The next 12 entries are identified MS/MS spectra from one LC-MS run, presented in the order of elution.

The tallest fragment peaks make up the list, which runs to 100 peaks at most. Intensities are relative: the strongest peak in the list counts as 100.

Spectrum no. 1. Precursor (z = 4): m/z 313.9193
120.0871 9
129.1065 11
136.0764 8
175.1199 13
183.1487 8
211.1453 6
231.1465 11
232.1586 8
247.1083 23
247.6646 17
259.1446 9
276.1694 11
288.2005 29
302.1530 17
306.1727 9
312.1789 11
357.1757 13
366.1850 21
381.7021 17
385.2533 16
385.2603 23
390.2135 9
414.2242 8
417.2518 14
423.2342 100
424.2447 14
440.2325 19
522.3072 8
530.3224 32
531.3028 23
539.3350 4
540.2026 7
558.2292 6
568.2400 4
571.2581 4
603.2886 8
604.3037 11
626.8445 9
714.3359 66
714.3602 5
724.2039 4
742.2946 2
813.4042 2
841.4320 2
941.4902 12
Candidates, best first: {"KFFVQYQHR": "99%"}
Share of listed intensity explained: 46% | Residues whose order the peaks leave open: K1-F2
Interpreted peaks: 175.12 -> y1 | 312.18 -> y2 | 440.23 -> y3 | 603.29 -> y4 | 302.15 -> y4^2 | 366.19 -> y5^2 | 276.17 -> b2 | 423.23 -> b3 | 522.31 -> b4 | 941.49 -> b7 | 714.34 -> y5-NH3 | 813.40 -> y6-NH3 | 259.14 -> b2-NH3 | 136.08 -> immonium Y

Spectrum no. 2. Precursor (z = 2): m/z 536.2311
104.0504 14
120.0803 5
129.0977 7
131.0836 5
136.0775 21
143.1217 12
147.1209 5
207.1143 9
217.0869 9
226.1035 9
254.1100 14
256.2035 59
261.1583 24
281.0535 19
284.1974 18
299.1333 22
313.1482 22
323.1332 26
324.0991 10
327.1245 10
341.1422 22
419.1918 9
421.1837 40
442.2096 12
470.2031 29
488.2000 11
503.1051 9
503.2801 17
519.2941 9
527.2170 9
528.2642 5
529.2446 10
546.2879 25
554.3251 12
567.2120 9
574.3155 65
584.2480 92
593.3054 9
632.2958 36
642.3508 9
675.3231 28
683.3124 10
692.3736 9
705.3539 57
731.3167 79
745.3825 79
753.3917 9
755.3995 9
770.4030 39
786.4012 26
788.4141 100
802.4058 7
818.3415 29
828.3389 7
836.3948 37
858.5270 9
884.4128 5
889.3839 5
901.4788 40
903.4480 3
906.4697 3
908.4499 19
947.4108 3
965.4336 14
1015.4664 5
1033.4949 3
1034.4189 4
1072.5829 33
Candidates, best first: {"[Gln->pyro-Glu]-QAASFYC[Carbamidomethyl]NK": "99%"}
Share of listed intensity explained: 30% | Residues whose order the peaks leave open: Q1-A2, N8-K9
Interpreted peaks: 261.16 -> y2 | 421.18 -> y3 | 584.25 -> y4 | 731.32 -> y5 | 818.34 -> y6 | 889.38 -> y7 | 254.11 -> b3 | 341.14 -> b4 | 567.21 -> y4-NH3 | 323.13 -> b4-H2O | 470.20 -> b5-H2O | 313.15 -> a4 | 527.22 -> p-H2O^2 | 120.08 -> immonium F | 136.08 -> immonium Y

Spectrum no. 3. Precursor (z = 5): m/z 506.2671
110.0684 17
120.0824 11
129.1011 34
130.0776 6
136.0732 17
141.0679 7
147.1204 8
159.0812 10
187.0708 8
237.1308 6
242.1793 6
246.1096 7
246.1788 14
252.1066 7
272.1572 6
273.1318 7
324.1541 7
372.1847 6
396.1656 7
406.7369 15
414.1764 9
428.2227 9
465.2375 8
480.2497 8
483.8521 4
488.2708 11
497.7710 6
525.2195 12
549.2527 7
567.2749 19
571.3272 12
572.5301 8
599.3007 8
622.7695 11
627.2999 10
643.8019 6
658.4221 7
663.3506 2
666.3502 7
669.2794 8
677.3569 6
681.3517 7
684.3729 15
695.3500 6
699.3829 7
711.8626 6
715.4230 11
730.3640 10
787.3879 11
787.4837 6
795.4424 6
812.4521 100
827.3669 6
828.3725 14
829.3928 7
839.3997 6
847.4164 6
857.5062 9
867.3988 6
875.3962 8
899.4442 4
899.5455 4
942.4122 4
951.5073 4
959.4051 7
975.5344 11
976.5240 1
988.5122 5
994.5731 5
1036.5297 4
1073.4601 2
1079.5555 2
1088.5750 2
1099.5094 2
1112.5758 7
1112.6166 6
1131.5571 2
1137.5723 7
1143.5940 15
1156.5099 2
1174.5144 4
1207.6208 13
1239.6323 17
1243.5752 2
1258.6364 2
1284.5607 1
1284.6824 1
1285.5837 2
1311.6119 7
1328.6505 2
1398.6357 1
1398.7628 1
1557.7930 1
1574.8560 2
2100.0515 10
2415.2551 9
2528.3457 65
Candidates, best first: {"IKGEIEFHNVTFHYPSRPEVK": "90%"}
Share of listed intensity explained: 34% | Residues whose order the peaks leave open: K2-E4, I5-F12, S16-E19, V20-K21
Interpreted peaks: 246.18 -> y2 | 715.42 -> y6 | 812.45 -> y7 | 406.74 -> y7^2 | 975.53 -> y8 | 488.27 -> y8^2 | 1112.58 -> y9 | 2100.05 -> y17 | 1207.62 -> y20^2 | 129.10 -> y1-H2O | 795.44 -> y7-NH3 | 847.42 -> y14-NH3^2 | 396.17 -> int. EFH-H2O | 414.18 -> int. EFH | 110.07 -> immonium H | 120.08 -> immonium F | 136.07 -> immonium Y

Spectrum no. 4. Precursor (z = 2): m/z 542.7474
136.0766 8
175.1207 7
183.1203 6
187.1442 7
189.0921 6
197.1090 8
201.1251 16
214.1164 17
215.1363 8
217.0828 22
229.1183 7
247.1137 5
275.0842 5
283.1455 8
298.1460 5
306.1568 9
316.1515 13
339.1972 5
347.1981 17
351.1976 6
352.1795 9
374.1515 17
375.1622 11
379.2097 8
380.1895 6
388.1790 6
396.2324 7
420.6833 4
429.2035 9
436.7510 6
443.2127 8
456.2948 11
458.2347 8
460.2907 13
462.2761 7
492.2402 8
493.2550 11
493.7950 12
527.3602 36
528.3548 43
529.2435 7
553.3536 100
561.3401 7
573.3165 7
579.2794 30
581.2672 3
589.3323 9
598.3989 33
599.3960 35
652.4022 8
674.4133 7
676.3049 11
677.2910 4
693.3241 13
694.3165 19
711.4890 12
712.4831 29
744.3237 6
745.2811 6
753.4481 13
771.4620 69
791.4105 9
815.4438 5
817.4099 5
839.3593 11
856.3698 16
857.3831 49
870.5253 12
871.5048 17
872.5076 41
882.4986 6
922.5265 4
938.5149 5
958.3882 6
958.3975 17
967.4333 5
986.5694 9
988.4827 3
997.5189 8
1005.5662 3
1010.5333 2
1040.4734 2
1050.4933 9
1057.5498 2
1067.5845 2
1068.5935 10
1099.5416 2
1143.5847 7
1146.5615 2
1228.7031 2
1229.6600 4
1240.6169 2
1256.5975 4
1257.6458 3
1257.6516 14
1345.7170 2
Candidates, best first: {"EVYNSWMR": "90%"}
Share of listed intensity explained: 11% | Residues whose order the peaks leave open: E1-V2
Interpreted peaks: 175.12 -> y1 | 306.16 -> y2 | 492.24 -> y3 | 579.28 -> y4 | 693.32 -> y5 | 856.37 -> y6 | 229.12 -> b2 | 839.36 -> y6-NH3 | 201.13 -> a2 | 136.08 -> immonium Y

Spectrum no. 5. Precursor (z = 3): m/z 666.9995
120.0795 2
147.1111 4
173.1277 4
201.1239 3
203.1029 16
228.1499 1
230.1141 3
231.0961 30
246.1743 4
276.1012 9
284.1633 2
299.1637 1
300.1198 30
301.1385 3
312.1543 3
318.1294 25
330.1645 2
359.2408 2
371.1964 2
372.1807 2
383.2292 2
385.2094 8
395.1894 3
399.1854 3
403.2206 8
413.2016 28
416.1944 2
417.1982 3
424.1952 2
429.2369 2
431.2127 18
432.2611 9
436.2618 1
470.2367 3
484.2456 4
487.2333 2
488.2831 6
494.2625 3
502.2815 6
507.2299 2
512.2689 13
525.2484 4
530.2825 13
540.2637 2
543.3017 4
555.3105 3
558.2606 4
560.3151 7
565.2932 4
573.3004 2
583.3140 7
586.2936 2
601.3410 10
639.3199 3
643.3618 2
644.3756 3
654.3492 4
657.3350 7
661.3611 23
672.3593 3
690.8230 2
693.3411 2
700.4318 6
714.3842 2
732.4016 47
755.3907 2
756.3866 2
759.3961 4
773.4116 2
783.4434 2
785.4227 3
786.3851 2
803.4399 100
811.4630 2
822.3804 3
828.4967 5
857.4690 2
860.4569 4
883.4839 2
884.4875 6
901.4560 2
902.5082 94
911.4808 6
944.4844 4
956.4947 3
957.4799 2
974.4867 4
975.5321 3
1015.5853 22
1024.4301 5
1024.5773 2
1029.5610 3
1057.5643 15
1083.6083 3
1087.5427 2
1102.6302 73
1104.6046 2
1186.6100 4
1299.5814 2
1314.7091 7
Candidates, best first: {"HTGQTPAESDFQVLEIAR": "90%"}
Share of listed intensity explained: 5% | Residues whose order the peaks leave open: H1-Q4, P6-A7, S9-D10, V13-L14, I16-R18
Interpreted peaks: 359.24 -> y3 | 488.28 -> y4 | 700.43 -> y6 | 828.50 -> y7 | 424.20 -> b4 | 525.25 -> b5 | 693.34 -> b7 | 822.38 -> b8 | 1024.43 -> b10 | 1299.58 -> b12 | 811.46 -> y7-NH3 | 507.23 -> b5-H2O | 690.82 -> b13-H2O^2 | 120.08 -> immonium F
Likely also present: TESIVAATQWVK (2+), giving 231.10 -> b2 | 318.13 -> b3 | 431.21 -> b4 | 432.26 -> y3 | 530.28 -> b5 | 672.36 -> b7 | 732.40 -> y6 | 773.41 -> b8 | 803.44 -> y7 | 902.51 -> y8 | 1087.54 -> b10 | 1102.63 -> y10 | 1186.61 -> b11

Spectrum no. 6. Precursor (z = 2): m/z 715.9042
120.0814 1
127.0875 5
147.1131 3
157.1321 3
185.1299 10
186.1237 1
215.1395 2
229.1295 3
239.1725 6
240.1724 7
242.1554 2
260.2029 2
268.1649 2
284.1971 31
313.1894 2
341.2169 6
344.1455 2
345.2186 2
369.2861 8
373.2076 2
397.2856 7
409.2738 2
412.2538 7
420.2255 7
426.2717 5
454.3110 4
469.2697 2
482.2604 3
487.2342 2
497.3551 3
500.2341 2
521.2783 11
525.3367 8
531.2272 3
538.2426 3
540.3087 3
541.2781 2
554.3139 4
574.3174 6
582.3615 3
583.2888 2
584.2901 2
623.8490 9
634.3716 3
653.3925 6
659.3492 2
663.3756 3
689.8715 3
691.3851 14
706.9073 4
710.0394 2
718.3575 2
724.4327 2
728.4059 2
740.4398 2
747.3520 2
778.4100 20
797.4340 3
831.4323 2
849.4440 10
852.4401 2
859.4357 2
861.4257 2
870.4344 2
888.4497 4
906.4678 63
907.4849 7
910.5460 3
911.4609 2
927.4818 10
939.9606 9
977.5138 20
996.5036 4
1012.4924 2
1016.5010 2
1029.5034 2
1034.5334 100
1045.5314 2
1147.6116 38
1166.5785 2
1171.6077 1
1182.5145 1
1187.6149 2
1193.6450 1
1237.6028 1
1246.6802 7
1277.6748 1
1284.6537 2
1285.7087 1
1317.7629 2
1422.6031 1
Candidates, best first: {"IAVIGAGASGLTC[Carbamidomethyl]IK": "99%"}
Share of listed intensity explained: 72% | Residues whose order the peaks leave open: I1-A2
Interpreted peaks: 147.11 -> y1 | 420.23 -> y3 | 521.28 -> y4 | 634.37 -> y5 | 691.39 -> y6 | 778.41 -> y7 | 849.44 -> y8 | 906.47 -> y9 | 977.51 -> y10 | 1034.53 -> y11 | 1147.61 -> y12 | 574.32 -> y12^2 | 1246.68 -> y13 | 623.85 -> y13^2 | 185.13 -> b2 | 284.20 -> b3 | 397.29 -> b4 | 454.31 -> b5 | 525.34 -> b6 | 582.36 -> b7 | 653.39 -> b8 | 740.44 -> b9 | 910.55 -> b11 | 1171.61 -> b13 | 831.43 -> y8-H2O | 888.45 -> y9-H2O | 1016.50 -> y11-H2O | 157.13 -> a2 | 369.29 -> a4 | 706.91 -> p-H2O^2 | 215.14 -> int. LT | 341.22 -> int. AVIG

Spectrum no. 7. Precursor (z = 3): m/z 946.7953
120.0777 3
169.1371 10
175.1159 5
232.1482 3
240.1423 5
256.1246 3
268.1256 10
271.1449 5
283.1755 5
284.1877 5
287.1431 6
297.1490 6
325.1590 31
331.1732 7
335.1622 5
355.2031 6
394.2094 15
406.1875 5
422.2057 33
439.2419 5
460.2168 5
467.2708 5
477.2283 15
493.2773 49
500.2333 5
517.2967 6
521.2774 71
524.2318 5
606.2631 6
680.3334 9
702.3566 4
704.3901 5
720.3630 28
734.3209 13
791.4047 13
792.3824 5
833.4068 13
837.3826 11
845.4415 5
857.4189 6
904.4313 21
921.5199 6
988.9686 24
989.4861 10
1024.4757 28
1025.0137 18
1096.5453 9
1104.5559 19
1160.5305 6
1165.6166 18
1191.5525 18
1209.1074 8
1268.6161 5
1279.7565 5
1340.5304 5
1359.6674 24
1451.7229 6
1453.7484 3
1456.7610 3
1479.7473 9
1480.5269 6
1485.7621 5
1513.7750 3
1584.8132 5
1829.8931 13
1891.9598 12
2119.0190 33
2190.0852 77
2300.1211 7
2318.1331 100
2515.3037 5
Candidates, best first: {"[Gln->pyro-Glu]-QVGGPVQAAAFRPGC[Carbamidomethyl]PASSLAVQEAAC[Carbamidomethyl]R": "99%"}
Share of listed intensity explained: 70% | Residues whose order the peaks leave open: Q1-G3, G4-P5, P13-C15, P16-S18, S19-L20, A26-C27
Interpreted peaks: 175.12 -> y1 | 406.19 -> y3 | 477.23 -> y4 | 606.26 -> y5 | 734.32 -> y6 | 833.41 -> y7 | 904.43 -> y8 | 1104.56 -> y10 | 1359.67 -> y13 | 680.33 -> y13^2 | 837.38 -> y16^2 | 1829.89 -> y17 | 988.97 -> y18^2 | 1024.48 -> y19^2 | 2119.02 -> y20 | 2190.09 -> y21 | 2318.13 -> y22 | 1209.11 -> y23^2 | 268.13 -> b3 | 422.21 -> b5 | 521.28 -> b6 | 720.36 -> b8 | 791.40 -> b9 | 1165.62 -> b12 | 2300.12 -> y22-H2O | 702.36 -> b8-H2O | 394.21 -> a5 | 493.28 -> a6

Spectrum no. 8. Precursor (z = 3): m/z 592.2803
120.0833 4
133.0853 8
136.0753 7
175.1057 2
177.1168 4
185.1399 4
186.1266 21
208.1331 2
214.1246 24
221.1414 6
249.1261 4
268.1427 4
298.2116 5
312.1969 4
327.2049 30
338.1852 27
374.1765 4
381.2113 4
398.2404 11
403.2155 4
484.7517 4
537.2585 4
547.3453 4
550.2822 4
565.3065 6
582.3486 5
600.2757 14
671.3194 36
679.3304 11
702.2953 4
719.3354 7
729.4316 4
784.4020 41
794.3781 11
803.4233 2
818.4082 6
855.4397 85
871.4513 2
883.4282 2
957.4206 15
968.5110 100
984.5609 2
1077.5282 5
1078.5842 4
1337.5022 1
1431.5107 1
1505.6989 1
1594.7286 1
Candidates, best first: {"TFVQENVYDEFVER": "90%"}
Share of listed intensity explained: 12% | Residues whose order the peaks leave open: T1-F2, V3-N6, E10-R14
Interpreted peaks: 679.33 -> y5 | 794.38 -> y6 | 957.42 -> y7 | 249.13 -> b2 | 719.34 -> b6 | 818.41 -> b7 | 702.30 -> b6-NH3 | 120.08 -> immonium F | 136.08 -> immonium Y

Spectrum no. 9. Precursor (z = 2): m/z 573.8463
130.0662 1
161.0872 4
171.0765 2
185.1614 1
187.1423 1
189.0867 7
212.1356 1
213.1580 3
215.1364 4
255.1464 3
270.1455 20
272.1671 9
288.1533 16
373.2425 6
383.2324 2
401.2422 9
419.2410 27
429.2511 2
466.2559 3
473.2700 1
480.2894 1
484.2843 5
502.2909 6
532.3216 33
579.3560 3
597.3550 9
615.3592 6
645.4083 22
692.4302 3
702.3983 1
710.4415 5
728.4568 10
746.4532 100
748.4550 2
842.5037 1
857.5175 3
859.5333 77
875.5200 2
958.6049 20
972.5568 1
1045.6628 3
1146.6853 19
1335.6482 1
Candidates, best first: {"TSVITLLFPR": "99%"}
Share of listed intensity explained: 94% | Residues whose order the peaks leave open: T1-S2, P9-R10
Interpreted peaks: 272.17 -> y2 | 419.24 -> y3 | 532.32 -> y4 | 645.41 -> y5 | 746.45 -> y6 | 859.53 -> y7 | 958.60 -> y8 | 189.09 -> b2 | 288.15 -> b3 | 401.24 -> b4 | 502.29 -> b5 | 615.36 -> b6 | 728.46 -> b7 | 875.52 -> b8 | 255.15 -> y2-NH3 | 842.50 -> y7-NH3 | 171.08 -> b2-H2O | 270.15 -> b3-H2O | 383.23 -> b4-H2O | 484.28 -> b5-H2O | 597.36 -> b6-H2O | 710.44 -> b7-H2O | 857.52 -> b8-H2O | 373.24 -> a4 | 1146.69 -> p | 187.14 -> int. IT-CO | 213.16 -> int. VI | 215.14 -> int. IT

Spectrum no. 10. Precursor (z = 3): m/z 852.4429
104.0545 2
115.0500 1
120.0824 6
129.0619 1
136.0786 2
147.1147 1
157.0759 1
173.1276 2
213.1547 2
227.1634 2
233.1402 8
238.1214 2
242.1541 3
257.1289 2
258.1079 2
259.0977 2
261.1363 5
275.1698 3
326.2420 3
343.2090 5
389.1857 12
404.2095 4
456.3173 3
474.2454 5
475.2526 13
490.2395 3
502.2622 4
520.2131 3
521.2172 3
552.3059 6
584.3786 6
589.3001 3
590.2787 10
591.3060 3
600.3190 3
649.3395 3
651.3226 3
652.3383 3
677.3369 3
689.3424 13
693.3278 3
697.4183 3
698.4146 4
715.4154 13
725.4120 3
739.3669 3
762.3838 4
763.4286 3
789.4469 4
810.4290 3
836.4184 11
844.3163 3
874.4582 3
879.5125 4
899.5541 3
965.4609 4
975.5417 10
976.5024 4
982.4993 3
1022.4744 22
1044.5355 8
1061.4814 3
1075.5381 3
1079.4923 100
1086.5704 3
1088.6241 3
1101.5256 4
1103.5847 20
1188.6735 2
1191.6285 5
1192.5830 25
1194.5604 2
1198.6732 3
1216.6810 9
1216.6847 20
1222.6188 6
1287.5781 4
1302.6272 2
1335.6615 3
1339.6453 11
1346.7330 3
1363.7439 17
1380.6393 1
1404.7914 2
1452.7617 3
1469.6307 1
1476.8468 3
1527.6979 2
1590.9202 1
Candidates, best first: {"KLTLQMPYQLFIGGEFVDAEGAK": "99%"}
Share of listed intensity explained: 64% | Residues whose order the peaks leave open: K1-L4, P7-Y8, G21-A22
Interpreted peaks: 147.11 -> y1 | 275.17 -> y3 | 404.21 -> y4 | 475.25 -> y5 | 590.28 -> y6 | 689.34 -> y7 | 836.42 -> y8 | 965.46 -> y9 | 1022.47 -> y10 | 1079.49 -> y11 | 1192.58 -> y12 | 1339.65 -> y13 | 1452.76 -> y14 | 456.32 -> b4 | 584.38 -> b5 | 715.42 -> b6 | 975.54 -> b8 | 1103.58 -> b9 | 552.31 -> b9^2 | 1216.68 -> b10 | 1363.74 -> b11 | 1476.85 -> b12 | 1061.48 -> y11-H2O | 697.42 -> b6-H2O | 1086.57 -> b9-NH3 | 1198.67 -> b10-H2O | 600.32 -> b10-NH3^2 | 1346.73 -> b11-NH3 | 1188.67 -> a10 | 115.05 -> int. GG | 258.11 -> int. AEG | 649.34 -> int. PYQLF | 104.05 -> immonium M | 120.08 -> immonium F | 136.08 -> immonium Y

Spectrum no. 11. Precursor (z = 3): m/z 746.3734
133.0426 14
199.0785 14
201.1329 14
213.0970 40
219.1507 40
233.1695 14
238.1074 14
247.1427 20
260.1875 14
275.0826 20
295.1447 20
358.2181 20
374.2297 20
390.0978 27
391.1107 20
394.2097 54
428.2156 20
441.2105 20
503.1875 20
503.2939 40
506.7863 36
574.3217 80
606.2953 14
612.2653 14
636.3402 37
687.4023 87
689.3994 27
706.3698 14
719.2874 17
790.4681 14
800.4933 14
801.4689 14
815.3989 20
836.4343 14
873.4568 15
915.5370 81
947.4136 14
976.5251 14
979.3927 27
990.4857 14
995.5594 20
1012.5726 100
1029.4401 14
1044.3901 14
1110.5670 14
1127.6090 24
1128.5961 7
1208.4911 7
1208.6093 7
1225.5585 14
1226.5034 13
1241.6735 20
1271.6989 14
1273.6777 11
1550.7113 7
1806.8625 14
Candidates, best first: {"VFFIESIC[Carbamidomethyl]NDPDIIAENIK": "90%"}
Share of listed intensity explained: 47% | Residues whose order the peaks leave open: V1-F2, I4-E5, S6-N9, P11-D12, A15-K19
Interpreted peaks: 574.32 -> y5 | 687.40 -> y6 | 800.49 -> y7 | 1012.57 -> y9 | 506.79 -> y9^2 | 1127.61 -> y10 | 247.14 -> b2 | 394.21 -> b3 | 636.34 -> b5 | 1225.56 -> b10 | 1550.71 -> b13 | 995.56 -> y9-NH3 | 1110.57 -> y10-NH3 | 219.15 -> a2 | 275.08 -> int. C[Carbamidomethyl]N | 295.14 -> int. FF | 428.22 -> int. IAEN | 133.04 -> immonium C(cam)

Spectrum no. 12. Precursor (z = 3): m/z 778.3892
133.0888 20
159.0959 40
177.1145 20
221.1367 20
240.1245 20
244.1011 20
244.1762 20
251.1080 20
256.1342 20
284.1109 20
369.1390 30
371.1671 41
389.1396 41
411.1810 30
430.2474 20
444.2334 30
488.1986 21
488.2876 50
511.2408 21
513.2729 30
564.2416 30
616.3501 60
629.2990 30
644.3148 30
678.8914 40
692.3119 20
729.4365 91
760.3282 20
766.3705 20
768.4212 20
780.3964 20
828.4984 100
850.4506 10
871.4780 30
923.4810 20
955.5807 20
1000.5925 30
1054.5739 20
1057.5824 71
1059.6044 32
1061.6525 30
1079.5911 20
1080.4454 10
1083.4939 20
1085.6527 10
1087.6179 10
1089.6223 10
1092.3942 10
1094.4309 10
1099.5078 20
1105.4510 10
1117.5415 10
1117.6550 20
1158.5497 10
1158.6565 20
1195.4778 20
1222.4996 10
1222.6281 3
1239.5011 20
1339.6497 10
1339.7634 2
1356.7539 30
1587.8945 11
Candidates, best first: {"DSWVFGGIDPTTGTAVLQEIAR": "90%"}
Share of listed intensity explained: 39% | Residues whose order the peaks leave open: D1-W3, F5-G6, G7-D9, P10-T11, T14-A15, E19-R22
Interpreted peaks: 488.29 -> y4 | 616.35 -> y5 | 729.44 -> y6 | 828.50 -> y7 | 1000.59 -> y9 | 1057.58 -> y10 | 1158.66 -> y11 | 1356.75 -> y13 | 678.89 -> y13^2 | 923.48 -> y18^2 | 389.14 -> b3 | 692.31 -> b6 | 159.10 -> immonium W

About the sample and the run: Proteolysis was carried out with trypsin.